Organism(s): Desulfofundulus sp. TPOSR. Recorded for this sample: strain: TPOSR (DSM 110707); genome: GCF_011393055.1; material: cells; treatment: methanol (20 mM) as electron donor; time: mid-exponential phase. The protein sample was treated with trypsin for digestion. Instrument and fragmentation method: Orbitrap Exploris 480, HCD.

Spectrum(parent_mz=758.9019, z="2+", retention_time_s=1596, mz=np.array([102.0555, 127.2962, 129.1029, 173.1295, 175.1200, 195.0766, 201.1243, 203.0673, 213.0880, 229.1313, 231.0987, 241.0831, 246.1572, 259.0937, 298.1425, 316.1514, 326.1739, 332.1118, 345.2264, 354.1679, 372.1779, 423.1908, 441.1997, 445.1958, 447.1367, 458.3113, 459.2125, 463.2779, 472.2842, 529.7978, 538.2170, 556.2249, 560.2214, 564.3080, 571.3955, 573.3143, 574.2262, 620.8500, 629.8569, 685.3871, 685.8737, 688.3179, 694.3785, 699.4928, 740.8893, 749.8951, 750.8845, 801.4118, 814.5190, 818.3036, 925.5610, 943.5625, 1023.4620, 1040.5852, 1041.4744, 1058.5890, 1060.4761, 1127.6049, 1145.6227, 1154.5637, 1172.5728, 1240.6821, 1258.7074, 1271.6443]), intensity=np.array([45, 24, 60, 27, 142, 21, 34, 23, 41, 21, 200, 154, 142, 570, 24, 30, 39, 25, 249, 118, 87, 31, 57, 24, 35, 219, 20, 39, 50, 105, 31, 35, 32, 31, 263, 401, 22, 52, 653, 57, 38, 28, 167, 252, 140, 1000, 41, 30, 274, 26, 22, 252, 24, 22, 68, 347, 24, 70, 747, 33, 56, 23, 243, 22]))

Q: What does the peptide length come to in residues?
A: Its length is 13 residues.

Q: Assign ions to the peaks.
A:
mz,ion
175.1200,y1
246.1572,y2
345.2264,y3
458.3113,y4
571.3955,y5
699.4928,y6
814.5190,y7
943.5625,y8
472.2842,y8++
1058.5890,y9
529.7978,y9++
1145.6227,y10
573.3143,y10++
1258.7074,y11
629.8569,y11++
694.3785,y12++
259.0937,b2
372.1779,b3
459.2125,b4
818.3036,b7
1172.5728,b10
1271.6443,b11
229.1313,y2-NH3
463.2779,y8-H2O++
1040.5852,y9-H2O
1127.6049,y10-H2O
564.3080,y10-H2O++
620.8500,y11-H2O++
241.0831,b2-H2O
354.1679,b3-H2O
441.1997,b4-H2O
556.2249,b5-H2O
1041.4744,b9-H2O
1154.5637,b10-H2O
102.0555,a1
231.0987,a2
749.8951,p-H2O++
173.1295,int. LS-CO
201.1243,int. LS
203.0673,int. SD
298.1425,int. LSD-H2O
316.1514,int. LSD
332.1118,int. SDE
445.1958,int. ELSD
447.1367,int. SDED

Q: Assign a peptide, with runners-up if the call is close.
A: EELSDEDKLIVAR
Confidence in the match: firm, 99%
Runners-up: none

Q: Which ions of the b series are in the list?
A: b2, b3, b4, b7, b10 and b11.